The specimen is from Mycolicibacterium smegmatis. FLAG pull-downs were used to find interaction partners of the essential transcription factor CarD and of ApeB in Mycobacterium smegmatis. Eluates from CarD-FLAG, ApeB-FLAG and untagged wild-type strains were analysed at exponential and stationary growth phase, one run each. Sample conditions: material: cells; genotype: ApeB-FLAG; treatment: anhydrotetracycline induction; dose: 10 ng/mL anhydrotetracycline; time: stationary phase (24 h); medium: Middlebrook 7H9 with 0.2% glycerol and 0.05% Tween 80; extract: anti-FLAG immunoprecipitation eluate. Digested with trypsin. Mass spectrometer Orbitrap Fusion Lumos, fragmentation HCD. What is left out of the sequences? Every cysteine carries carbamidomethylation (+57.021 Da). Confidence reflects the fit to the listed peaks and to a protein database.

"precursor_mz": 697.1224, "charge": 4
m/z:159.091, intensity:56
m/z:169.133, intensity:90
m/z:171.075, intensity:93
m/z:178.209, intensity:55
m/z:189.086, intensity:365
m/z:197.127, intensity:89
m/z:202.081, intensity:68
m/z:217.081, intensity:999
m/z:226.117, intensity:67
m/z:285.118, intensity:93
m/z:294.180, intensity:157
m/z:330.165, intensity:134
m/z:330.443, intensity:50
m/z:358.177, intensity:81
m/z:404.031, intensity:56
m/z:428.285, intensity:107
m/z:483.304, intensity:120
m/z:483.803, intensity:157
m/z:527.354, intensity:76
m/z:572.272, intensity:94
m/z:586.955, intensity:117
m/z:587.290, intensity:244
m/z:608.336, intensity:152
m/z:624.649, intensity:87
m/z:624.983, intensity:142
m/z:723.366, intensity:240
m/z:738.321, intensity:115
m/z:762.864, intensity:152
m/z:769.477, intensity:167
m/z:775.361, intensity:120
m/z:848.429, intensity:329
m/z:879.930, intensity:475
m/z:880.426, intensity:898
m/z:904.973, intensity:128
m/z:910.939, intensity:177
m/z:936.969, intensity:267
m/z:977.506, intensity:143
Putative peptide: LCAEPHPPTGHEVVPAGAPVIEVPALK [weak, 60%] or anything else [weak, 40%]
Neutral mass: 2784.460 Da
Peak annotations: 910.939 b18^2+ | 769.477 y7 | 762.864 b14^2+ | 483.304 y9^2+ | 428.285 y4 | 527.354 y5